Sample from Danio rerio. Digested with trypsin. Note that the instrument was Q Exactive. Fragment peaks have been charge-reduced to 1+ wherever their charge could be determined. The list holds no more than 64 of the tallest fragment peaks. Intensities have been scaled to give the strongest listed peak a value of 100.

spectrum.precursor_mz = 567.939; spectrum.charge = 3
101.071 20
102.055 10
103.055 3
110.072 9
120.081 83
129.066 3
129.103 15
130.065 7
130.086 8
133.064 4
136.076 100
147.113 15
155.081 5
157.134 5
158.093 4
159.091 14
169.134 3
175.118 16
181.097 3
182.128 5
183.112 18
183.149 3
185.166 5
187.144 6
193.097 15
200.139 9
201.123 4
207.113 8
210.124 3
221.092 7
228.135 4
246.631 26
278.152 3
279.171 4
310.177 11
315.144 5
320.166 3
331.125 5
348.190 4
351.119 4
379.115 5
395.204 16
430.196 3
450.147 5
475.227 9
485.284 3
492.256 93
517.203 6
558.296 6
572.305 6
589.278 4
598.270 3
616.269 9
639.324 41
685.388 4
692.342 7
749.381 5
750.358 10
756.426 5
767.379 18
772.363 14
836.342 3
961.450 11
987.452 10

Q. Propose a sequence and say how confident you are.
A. VN(+0.98)SGAWVGYQFPGYR, 95%

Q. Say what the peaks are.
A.
101.071 → immonium Q
120.081 → immonium F
129.066 → internal GA
136.076 → immonium Y
155.081 → internal PG
158.093 → y(1)-NH3
159.091 → immonium W
175.118 → y(1)
193.097 → internal GY-CO
221.092 → internal GY
246.631 → y(4)^2
315.144 → internal GAW
320.166 → y(5)^2
331.125 → internal N(+0.98)SGA
395.204 → y(3)
430.196 → b(5)
475.227 → y(4)-NH3
492.256 → y(4)
616.269 → b(6)
639.324 → y(5)
750.358 → y(6)-NH3
767.379 → y(6)
772.363 → b(8)